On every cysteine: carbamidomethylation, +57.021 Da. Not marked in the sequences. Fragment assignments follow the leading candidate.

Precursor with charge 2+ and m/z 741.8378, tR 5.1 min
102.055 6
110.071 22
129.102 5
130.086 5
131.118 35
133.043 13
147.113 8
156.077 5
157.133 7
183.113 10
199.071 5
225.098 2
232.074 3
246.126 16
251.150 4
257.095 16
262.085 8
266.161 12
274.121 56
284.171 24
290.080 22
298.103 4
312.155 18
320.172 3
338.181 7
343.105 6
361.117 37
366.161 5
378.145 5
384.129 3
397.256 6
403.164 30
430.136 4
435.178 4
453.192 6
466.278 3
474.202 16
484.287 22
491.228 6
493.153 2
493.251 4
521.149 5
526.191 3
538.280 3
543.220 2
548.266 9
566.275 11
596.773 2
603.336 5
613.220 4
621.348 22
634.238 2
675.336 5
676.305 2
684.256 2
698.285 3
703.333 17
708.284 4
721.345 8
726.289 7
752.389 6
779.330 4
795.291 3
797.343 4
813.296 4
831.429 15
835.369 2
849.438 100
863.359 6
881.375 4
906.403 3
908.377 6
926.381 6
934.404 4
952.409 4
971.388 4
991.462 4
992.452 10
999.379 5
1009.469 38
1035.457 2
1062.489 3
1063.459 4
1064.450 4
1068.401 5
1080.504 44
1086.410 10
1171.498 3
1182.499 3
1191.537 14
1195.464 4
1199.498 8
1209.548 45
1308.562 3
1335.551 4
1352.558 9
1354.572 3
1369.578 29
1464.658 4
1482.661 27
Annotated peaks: 147.11 (y_1) | 284.17 (y_2) | 397.26 (y_3) | 484.29 (y_4) | 621.35 (y_5) | 752.39 (y_6) | 849.44 (y_7) | 1009.47 (y_8) | 1080.50 (y_9) | 1209.55 (y_10) | 1369.58 (y_11) | 274.12 (b_2) | 403.16 (b_3) | 474.20 (b_4) | 999.38 (b_8) | 1086.41 (b_9) | 1199.50 (b_10) | 129.10 (y_1-H2O) | 130.09 (y_1-NH3) | 266.16 (y_2-H2O) | 466.28 (y_4-H2O) | 603.34 (y_5-H2O) | 831.43 (y_7-H2O) | 991.46 (y_8-H2O) | 1062.49 (y_9-H2O) | 1191.54 (y_10-H2O) | 1352.56 (y_11-NH3) | 1068.40 (b_9-H2O) | 246.13 (a_2) | 971.39 (a_8) | 1171.50 (a_10) | 1482.66 (p) | 225.10 (HS internal) | 232.07 (AC internal) | 251.15 (LH internal) | 262.09 (CE-CO internal) | 290.08 (CE internal) | 320.17 (HSL-H2O internal) | 338.18 (HSL internal) | 343.11 (CEA-H2O internal) | 361.12 (CEA internal) | 366.16 (PMH internal) | 453.19 (PMHS internal) | 521.15 (CEAC internal) | 526.19 (CPMH internal) | 566.28 (PMHSL internal) | 703.33 (PMHSLH internal) | 102.06 (Imm-E) | 110.07 (Imm-H) | 133.04 (Imm-C(cam))
Assignment: LCEACPMHSLHK
Match confidence: very strong
Next best: none close
Formula: C61H99N19O18S3; Error: +2.2 ppm; Share of listed intensity explained: 74%; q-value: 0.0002; Residues whose order the peaks leave open: none

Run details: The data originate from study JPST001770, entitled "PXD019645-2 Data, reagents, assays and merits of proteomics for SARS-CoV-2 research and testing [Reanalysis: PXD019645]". Cell line proteomes, deep-scale with peptide fractionation; LC-MS/MS on an Orbitrap Fusion Lumos; reanalysed with MaxQuant. Proteolysis: trypsin. MS used: Orbitrap Fusion Lumos.